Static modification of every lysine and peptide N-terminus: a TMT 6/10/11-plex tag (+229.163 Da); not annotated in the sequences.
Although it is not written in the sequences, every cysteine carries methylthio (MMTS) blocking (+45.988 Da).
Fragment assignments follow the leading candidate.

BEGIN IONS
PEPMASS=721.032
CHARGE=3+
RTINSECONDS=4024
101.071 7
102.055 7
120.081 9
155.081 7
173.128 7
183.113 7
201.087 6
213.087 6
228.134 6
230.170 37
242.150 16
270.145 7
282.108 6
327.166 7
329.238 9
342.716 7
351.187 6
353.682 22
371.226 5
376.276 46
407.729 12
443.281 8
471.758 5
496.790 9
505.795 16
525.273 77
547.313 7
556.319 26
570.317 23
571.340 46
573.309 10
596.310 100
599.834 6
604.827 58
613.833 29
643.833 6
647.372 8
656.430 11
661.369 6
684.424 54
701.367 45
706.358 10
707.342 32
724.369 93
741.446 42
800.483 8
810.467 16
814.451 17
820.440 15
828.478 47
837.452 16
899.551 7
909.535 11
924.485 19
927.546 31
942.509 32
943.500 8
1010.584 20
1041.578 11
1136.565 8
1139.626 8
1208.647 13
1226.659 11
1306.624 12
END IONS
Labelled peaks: 376.276 y1, 525.273 y2, 596.310 y3, 724.369 y4, 837.452 y5, 924.485 y6, 329.238 b1, 443.281 b2, 571.340 b3, 684.424 b4, 741.446 b5, 828.478 b6, 927.546 b7, 706.358 y4-H2O, 707.342 y4-NH3, 1136.565 y8-H3PO4, 810.467 b6-H2O, 909.535 b7-H2O, 1010.584 b8-H3PO4, 1139.626 b9-H3PO4, 1226.659 b10-H3PO4, 1306.624 b10-H2O, 656.430 a4, 800.483 a6, 899.551 a7, 242.150 internal QI, 101.071 imm(Q), 102.055 imm(E), 230.170 whole tag
Candidate sequences:
#1 VNQIGSVT(+79.97)ESLQACK 50%
#2 VNQIGSVT(+79.97)ESIQACK 50%
Observed mass: 2160.074 Da

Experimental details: The sample was sourced from Mus musculus. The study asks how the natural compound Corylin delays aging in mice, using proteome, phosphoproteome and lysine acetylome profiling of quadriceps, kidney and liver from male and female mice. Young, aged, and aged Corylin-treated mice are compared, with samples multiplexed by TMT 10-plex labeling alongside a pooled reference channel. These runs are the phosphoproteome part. Recorded for this sample: strain: C57BL/6J; material: quadriceps muscle; extract: TiO2 phosphopeptide enrichment (acetyl-lysine flow-through); sex: male; mixed groups: young, aged, aged + Corylin, pooled reference. Digested with trypsin. Measurements were performed with Orbitrap Fusion Lumos as the instrument.